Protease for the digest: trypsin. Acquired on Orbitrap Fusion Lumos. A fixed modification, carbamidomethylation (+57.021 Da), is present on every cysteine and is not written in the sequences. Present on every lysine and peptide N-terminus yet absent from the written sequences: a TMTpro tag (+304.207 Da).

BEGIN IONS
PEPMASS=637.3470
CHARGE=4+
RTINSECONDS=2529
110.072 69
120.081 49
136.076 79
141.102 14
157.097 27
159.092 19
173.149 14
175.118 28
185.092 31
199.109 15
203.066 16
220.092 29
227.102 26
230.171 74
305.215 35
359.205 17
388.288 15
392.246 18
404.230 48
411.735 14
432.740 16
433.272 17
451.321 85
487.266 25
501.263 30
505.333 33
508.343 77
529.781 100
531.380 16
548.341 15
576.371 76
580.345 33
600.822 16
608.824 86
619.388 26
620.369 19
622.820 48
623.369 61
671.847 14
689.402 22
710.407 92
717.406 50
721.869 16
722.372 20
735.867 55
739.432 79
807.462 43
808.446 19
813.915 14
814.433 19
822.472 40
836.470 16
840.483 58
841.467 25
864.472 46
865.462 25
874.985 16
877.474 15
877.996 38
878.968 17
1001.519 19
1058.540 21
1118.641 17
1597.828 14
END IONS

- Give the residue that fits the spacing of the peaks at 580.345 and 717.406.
  Gap: 137.061 | Match: histidine (H) | Residue mass: 137.059

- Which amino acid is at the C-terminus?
  It is lysine (K).

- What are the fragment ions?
  529.78: b6++; 710.41: y4+; 451.32: y1+; 508.34: y2+; 110.07: Imm-H; 623.37: y3+; 735.87: b9++; 717.41: b3+; 120.08: Imm-F; 622.82: b7++; 404.23: y5++; 864.47: b4+; 807.46: y5+; 305.22: cleaved tag; 580.35: b2+; 185.09: internal PS; 501.26: b5++; 157.10: internal VG; 227.10: internal PE; 689.40: a3+; 1058.54: b6+; 159.09: Imm-W; 1001.52: b5+; 359.21: b3++; 433.27: b1+; 203.07: internal SD; 432.74: b4++; 199.11: internal PE-CO; 813.92: b11++

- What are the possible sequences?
  QFHFHGWPEVGIPSDGK (almost certain, 99%)